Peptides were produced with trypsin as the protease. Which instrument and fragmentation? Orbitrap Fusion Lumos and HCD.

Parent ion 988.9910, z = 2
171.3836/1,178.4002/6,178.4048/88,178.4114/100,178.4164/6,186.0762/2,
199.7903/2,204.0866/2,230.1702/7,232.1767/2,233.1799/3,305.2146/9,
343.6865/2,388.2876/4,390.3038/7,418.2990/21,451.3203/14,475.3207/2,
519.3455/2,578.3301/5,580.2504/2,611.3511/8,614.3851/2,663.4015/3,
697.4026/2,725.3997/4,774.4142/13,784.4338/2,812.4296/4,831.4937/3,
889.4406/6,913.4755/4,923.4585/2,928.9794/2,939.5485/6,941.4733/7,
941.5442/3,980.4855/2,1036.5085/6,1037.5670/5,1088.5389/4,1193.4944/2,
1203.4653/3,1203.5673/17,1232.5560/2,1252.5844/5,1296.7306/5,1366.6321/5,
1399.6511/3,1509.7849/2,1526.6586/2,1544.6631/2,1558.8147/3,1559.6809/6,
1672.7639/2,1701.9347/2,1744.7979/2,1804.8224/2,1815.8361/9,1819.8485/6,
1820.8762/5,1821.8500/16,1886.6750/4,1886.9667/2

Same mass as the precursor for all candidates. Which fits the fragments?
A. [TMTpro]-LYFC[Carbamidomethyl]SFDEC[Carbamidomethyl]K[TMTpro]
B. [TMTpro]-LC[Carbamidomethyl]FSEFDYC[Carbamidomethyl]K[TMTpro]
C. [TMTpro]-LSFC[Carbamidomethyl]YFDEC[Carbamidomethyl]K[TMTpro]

B ([TMTpro]-LC[Carbamidomethyl]FSEFDYC[Carbamidomethyl]K[TMTpro]).

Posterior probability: 99%
Fragment assignments: 305.2146 = whole tag; 390.3038 = a1; 418.2990 = b1; 451.3203 = y1; 578.3301 = b2; 611.3511 = y2; 697.4026 = a3; 725.3997 = b3; 774.4142 = y3; 784.4338 = a4; 812.4296 = b4; 889.4406 = y4; 913.4755 = a5; 923.4585 = b5-18; 941.4733 = b5; 980.4855 = precursor-17^2; 1036.5085 = y5; 1088.5389 = b6; 1203.5673 = b7; 1252.5844 = y7; 1366.6321 = b8; 1399.6511 = y8; 1526.6586 = b9; 1559.6809 = y9